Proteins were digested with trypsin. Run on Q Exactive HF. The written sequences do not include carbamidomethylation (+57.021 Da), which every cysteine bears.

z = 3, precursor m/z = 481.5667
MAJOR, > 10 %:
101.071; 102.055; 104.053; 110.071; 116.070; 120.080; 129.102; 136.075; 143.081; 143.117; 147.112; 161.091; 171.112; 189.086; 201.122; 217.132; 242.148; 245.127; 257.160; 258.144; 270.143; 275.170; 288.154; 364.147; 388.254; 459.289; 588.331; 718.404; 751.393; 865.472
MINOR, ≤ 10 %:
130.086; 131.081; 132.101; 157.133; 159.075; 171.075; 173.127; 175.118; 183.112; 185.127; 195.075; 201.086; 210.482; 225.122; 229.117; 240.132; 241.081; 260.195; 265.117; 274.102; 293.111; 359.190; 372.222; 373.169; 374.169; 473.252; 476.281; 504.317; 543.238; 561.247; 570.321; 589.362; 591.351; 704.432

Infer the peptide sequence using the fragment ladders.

The 3+ precursor ion, m/z 481.5667, has neutral mass 1441.678 Da.

Starting from water plus a proton (19.018), the y series reads from the C-terminus:
y1 147.112: +128.094 = K
y2 275.170: +128.058 = Q
y3 388.254: +113.084 = L/I
y4 459.289: +71.035 = A
y5 588.331: +129.042 = E
y6 751.393: +163.062 = Y
Subtract the last y ion from the whole peptide (MH+): 691.29 = an unassigned stretch

Take a proton (1.007) as the start and read the b series from the N-terminus:
b2 189.086: +188.079 = tentatively G + M, or S + T, order unknown
b3 288.154: +99.068 = V
b4 359.190: +71.036 = A
b6 561.247: +202.057 = tentatively D + S, order unknown

b 561.247 plus y 751.393 differs from the neutral mass plus two protons by 131.05 = M

Putting the steps together: {188.079}VA{202.057}MYEALQK. This is not a full sequence. L = Leu or Ile.

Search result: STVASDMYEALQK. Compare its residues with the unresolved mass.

ST weighs 188.080, for the gap of 188.079.
SD weighs 202.059, for the gap of 202.057.
Whole peptide: calculated 1441.676 Da, measured 1441.678.

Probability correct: 0.99
Ions assigned:
136.075 Y immonium
104.053 M immonium
588.331 y5
459.289 y4
270.143 b3-H2O
147.112 y1
129.102 y1-H2O
258.144 y2-NH3
751.393 y6
102.055 E immonium
201.122 int(TV)
288.154 b3
388.254 y3
275.170 y2
189.086 b2
257.160 y2-H2O
143.117 int(VA-CO)
161.091 a2
242.148 int(LQ)
171.112 int(VA)
364.147 int(YEA)
101.071 Q immonium
130.086 y1-NH3
359.190 b4
543.238 b6-H2O
293.111 int(YE)
561.247 b6
171.075 b2-H2O
159.075 int(AS)
373.169 int(VASD)
185.127 int(AL)
173.127 int(TV-CO)
157.133 int(AL-CO)
570.321 y5-H2O
265.117 int(YE-CO)
274.102 int(ASD)
183.112 int(TV-H2O)
201.086 int(EA)
131.081 int(AS-CO)